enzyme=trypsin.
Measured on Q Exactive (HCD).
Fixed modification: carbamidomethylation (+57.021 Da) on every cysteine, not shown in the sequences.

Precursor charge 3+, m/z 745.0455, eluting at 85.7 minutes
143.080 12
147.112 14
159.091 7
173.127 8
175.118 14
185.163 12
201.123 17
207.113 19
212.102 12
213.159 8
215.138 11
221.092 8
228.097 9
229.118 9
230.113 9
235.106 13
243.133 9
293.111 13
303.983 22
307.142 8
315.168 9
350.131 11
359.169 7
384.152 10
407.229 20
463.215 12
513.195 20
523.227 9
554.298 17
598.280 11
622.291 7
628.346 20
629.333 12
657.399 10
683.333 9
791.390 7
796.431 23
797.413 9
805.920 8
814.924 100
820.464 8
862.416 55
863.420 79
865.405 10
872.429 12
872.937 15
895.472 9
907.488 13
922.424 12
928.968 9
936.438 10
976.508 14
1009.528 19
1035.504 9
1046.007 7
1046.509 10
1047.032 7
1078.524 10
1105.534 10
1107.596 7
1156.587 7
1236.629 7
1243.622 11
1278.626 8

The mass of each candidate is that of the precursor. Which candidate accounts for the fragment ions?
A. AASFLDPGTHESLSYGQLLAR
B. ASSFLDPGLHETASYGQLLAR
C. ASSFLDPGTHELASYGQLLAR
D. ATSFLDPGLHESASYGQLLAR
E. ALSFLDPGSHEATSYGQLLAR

Final answer: A, AASFLDPGTHESLSYGQLLAR.

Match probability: 0.99
Ions assigned:
- 143.080: b2
- 175.118: y1
- 212.102: b3-H2O
- 230.113: b3
- 359.169: b4-H2O
- 463.215: int(SFLD)
- 554.298: y10++
- 598.280: b12-H2O++
- 657.399: y6
- 805.920: y15-H2O++
- 814.924: y15++
- 820.464: y7
- 863.420: y16-H2O++
- 872.429: y16++
- 872.937: y16++ 13C
- 907.488: y8
- 928.968: y17++
- 1046.007: y19++
- 1046.509: y19++ 13C
- 1107.596: y10
- 1236.629: y11